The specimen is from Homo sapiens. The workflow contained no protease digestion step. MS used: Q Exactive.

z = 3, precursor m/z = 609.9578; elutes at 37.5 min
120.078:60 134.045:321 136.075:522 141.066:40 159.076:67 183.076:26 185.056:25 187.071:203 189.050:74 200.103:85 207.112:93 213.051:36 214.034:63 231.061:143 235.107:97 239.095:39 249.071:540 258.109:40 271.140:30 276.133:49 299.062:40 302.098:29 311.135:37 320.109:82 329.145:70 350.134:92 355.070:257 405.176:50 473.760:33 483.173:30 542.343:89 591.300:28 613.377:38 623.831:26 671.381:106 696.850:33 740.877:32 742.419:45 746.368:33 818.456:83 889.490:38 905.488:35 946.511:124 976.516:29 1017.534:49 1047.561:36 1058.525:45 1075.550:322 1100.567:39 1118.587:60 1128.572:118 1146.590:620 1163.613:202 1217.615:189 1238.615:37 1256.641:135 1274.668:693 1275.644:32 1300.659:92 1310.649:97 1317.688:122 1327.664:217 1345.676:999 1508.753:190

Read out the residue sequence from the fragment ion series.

For precursor m/z 609.9578 and charge 3+: neutral mass 1826.852 Da.

y series, C-terminal end first, starting from the mass of water plus a proton (19.018):
y1 134.045: +115.027 = D
y2 249.071: +115.026 = D
y3 320.109: +71.038 = A
y4 483.173: +163.064 = Y
MH+ minus the last y ion: 1344.69 = an unresolved gap

b ions read from the N-terminal end; the starting point is a proton (1.007):
b? 542.343: +541.336 = an unresolved gap
b? 671.381: +129.038 = E
b? 818.456: +147.075 = F
b? 946.511: +128.055 = Q
b? 1075.550: +129.039 = E
b? 1146.590: +71.040 = A
b? 1274.668: +128.078 = Q
b? 1508.753: +234.085 = a mass that would fit A + Y, or F + S, or M(+15.99) + S
MH+ - H2O - last b ion: 301.10 = a mass that would fit D + W

Joining the ladders at b 1274.668 and y 483.173: 71.03 = A

Together the steps give (541.336 Da)EFQEAQAYADD, with each open stretch written as its mass.

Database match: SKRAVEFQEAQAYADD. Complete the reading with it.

Gap 541.336 -> SKRAV (541.334)
Its calculated mass is 1826.844 Da, and the precursor gives 1826.852.

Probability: 99%
Annotated peaks: 134.045 y1+ | 249.071 y2+ | 320.109 y3+ | 483.173 y4+ | 542.343 b5+ | 671.381 b6+ | 818.456 b7+ | 946.511 b8+ | 473.760 b8++ | 1075.550 b9+ | 1146.590 b10+ | 1274.668 b11+ | 1345.676 b12+ | 1508.753 b13+ | 231.061 y2-H2O+ | 302.098 y3-H2O+ | 1058.525 b9-NH3+ | 1128.572 b10-H2O+ | 1256.641 b11-H2O+ | 1327.664 b12-H2O+ | 746.368 b13-NH3++ | 1047.561 a9+ | 1317.688 a12+ | 159.076 AD-CO internal | 187.071 AD internal | 200.103 AQ internal | 207.112 AY-CO internal | 235.107 AY internal | 258.109 QE internal | 271.140 AQA internal | 276.133 FQ internal | 311.135 QEA-H2O internal | 329.145 QEA internal | 350.134 YAD internal | 405.176 EFQ internal | 120.078 immonium F | 136.075 immonium Y